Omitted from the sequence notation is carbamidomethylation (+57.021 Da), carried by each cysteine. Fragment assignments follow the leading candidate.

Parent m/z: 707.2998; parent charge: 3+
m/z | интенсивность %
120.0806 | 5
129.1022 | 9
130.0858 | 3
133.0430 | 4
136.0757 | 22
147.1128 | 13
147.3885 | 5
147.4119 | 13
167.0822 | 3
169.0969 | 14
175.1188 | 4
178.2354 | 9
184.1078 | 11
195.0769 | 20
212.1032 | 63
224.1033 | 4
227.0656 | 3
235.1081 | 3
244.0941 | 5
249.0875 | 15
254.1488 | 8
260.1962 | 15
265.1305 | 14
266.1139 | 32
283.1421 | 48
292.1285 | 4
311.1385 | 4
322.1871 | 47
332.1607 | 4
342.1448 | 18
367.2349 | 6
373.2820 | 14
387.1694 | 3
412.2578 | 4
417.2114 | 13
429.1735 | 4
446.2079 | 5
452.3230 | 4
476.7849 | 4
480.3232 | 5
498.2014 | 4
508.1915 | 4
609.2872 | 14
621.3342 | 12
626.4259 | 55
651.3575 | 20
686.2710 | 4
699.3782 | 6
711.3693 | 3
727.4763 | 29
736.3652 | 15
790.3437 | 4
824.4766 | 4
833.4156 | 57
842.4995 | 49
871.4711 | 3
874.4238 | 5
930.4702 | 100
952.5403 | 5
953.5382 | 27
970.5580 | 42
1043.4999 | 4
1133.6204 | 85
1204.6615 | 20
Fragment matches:
175.1188	y1
322.1871	y2
621.3342	y5
736.3652	y6
833.4156	y7
417.2114	y7²⁺
930.4702	y8
311.1385	b2
283.1421	a2
609.2872	int PPDAID
120.0806	immonium F
133.0430	immonium C(cam)
136.0757	immonium Y
Candidate: YFSCQTQDCPPDAIDFR, very strong
Mods: only the fixed ones
Theoretical neutral mass: 2118.8775 Da
Bonds covered: 7 of 16
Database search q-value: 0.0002
Source protein: Hemolin (LOC113507179, A0A7E5WY89)
Protein's organism: Trichoplusia ni
Residues whose order the peaks leave open: Y1-F2, S3-C9, A13-D15

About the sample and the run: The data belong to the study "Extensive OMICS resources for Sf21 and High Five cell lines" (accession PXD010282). The study's record names Spodoptera frugiperda and Trichoplusia ni. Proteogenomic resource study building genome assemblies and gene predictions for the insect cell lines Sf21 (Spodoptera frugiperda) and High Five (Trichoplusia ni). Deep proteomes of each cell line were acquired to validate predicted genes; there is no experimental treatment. Enzyme used for proteolysis: trypsin. Fragments with a clear isotope pattern were recalculated as singly charged ions.